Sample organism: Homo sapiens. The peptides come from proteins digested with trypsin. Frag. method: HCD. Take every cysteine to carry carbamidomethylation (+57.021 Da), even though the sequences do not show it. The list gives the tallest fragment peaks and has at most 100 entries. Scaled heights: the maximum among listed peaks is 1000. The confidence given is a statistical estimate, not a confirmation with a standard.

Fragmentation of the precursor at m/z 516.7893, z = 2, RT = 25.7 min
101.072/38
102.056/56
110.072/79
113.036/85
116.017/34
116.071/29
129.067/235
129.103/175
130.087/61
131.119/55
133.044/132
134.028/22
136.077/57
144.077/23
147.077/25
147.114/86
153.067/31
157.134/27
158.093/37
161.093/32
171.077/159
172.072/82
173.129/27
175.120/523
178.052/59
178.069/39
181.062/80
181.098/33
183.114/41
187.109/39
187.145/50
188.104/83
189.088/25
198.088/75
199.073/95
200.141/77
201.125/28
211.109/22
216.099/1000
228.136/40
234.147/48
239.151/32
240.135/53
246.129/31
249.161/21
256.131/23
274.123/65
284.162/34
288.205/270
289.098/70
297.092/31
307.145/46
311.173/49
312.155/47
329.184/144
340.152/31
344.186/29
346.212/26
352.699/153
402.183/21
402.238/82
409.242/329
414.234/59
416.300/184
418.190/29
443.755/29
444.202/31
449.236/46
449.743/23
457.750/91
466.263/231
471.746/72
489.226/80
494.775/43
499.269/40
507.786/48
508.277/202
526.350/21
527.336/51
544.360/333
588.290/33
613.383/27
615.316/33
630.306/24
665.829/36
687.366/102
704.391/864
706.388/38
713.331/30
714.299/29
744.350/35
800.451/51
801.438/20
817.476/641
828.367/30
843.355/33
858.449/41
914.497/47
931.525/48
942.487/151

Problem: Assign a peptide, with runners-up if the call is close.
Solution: TNLCQKIR (confident)

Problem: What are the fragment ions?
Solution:
y1: 175.12
y2: 288.21
y3: 416.30
y4: 544.36
y5: 704.39
y5 2+: 352.70
y6: 817.48
y6 2+: 409.24
y7: 931.53
y7 2+: 466.26
b2: 216.10
b3: 329.18
b7: 858.45
y1-NH3: 158.09
y4-H2O: 526.35
y4-NH3: 527.34
y5-NH3: 687.37
y5-NH3 2+: 344.19
y6-NH3: 800.45
y7-NH3: 914.50
y7-NH3 2+: 457.75
b2-H2O: 198.09
b2-NH3: 199.07
b3-H2O: 311.17
b3-NH3: 312.16
a2: 188.10
p-H2O 2+: 507.79
p-NH3 2+: 508.28
internal-NL-CO: 200.14
internal-NL: 228.14
internal-LC-CO: 246.13
internal-LC: 274.12
internal-CQ: 289.10
internal-LCQ: 402.18
immonium Q: 101.07
immonium C(cam): 133.04